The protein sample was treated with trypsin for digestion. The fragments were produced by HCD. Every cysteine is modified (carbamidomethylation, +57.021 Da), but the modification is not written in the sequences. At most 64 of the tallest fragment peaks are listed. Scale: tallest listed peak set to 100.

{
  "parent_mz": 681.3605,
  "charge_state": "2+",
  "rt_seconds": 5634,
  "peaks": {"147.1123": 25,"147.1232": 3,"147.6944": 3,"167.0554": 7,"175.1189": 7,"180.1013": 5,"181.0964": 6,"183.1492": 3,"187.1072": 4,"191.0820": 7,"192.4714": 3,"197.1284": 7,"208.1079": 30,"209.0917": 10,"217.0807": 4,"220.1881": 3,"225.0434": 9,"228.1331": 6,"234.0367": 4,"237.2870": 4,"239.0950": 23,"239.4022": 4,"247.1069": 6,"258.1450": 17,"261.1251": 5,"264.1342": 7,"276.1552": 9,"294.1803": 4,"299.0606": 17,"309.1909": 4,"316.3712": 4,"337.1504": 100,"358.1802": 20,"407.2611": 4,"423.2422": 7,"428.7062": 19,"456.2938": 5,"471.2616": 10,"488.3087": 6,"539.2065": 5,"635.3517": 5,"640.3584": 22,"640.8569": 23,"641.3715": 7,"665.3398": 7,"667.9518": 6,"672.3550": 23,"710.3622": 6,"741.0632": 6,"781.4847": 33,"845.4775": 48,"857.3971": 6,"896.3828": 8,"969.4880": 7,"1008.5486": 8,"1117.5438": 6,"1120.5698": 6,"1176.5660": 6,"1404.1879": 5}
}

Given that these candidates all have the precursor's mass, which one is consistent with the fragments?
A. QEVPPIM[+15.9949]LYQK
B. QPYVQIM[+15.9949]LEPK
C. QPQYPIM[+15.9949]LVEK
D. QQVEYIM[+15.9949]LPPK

It's C: QPQYPIM[+15.9949]LVEK.

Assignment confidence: almost certain
Interpreted peaks:
y1	147.1123
b2-H2O	208.1079
b2-NH3	209.0917
y2-H2O	258.1450
internal YP	261.1251
y2	276.1552
b3-NH3	337.1504
internal PIM[+15.9949]	358.1802
y7++	423.2422
internal PIM[+15.9949]L	471.2616
y4	488.3087
y5	635.3517
p-H2O++	672.3550
b6-NH3	710.3622
y7-CH4SO	781.4847
y7	845.4775
b7-NH3	857.3971
b8-H2O	969.4880
y8	1008.5486